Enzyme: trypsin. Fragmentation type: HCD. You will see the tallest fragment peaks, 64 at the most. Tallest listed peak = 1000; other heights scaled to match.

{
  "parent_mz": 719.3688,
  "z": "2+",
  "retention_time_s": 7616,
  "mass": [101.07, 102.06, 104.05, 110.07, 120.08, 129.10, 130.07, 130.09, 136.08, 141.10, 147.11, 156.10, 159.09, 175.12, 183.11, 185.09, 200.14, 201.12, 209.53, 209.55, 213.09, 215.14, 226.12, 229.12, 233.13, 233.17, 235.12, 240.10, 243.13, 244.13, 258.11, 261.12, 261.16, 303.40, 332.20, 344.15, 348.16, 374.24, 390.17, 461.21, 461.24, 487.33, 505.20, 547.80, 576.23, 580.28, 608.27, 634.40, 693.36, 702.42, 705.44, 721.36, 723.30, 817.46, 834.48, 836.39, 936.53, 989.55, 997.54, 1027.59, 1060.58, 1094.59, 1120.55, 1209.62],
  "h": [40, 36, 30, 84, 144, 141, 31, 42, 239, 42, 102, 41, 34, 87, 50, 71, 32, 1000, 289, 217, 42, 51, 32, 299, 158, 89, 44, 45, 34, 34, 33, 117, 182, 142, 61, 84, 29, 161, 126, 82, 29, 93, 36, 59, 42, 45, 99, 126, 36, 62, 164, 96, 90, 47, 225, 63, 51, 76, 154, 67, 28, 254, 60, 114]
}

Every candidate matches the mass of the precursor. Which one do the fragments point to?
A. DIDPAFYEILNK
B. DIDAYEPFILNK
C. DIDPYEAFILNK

The answer is C, DIDPYEAFILNK.

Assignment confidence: 99%
Assignments: 147.11: y1 | 261.16: y2 | 374.24: y3 | 487.33: y4 | 634.40: y5 | 705.44: y6 | 834.48: y7 | 997.54: y8 | 1094.59: y9 | 547.80: y9++ | 1209.62: y10 | 229.12: b2 | 344.15: b3 | 129.10: y1-H2O | 130.09: y1-NH3 | 244.13: y2-NH3 | 201.12: a2 | 185.09: internal DP-CO | 213.09: internal DP | 233.13: internal PY-CO | 261.12: internal PY | 332.20: internal AFI | 348.16: internal EAF | 390.17: internal PYE | 461.21: internal PYEA | 461.24: internal EAFI | 505.20: internal DPYE | 608.27: internal PYEAF | 721.36: internal PYEAFI | 102.06: imm E | 120.08: imm F | 136.08: imm Y